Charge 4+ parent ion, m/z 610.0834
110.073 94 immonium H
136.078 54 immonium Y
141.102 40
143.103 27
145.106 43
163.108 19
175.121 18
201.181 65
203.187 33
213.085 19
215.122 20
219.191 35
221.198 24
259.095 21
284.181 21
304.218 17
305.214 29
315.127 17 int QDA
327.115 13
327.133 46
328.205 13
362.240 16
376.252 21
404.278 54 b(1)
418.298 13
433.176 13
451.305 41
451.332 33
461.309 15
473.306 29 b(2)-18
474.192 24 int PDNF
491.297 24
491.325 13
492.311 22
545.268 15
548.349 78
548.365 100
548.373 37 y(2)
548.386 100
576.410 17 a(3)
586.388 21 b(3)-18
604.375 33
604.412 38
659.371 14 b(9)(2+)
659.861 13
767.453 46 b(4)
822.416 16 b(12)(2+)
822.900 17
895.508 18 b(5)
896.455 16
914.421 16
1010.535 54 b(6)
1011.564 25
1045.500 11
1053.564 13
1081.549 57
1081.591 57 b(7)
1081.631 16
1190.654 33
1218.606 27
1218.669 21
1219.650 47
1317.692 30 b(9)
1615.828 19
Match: (itraq8)-VSLYQDAHVPDNFVPK(itraq8)
Conf.: 99%
Modified residues: an iTRAQ 8-plex tag on the N-terminus and an iTRAQ 8-plex tag on K16 | Elemental formula: C98[13C]14H173N27[15N]2O31 | Calculated mass: 2436.3263 Da | Share of listed intensity explained: 29% | Backbone bonds with an ion: 8 of 15 | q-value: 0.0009 | Measured neutral mass: 2436.304 Da

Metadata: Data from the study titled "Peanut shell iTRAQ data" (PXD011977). In terms of species, the sample is from Arachis hypogaea. Experimental condition: run type: fraction series; material: shell; extract: high-pH reversed-phase peptide fraction; itraq channels: mixed treatment conditions. Digestion: trypsin. Data were collected on TripleTOF 5600.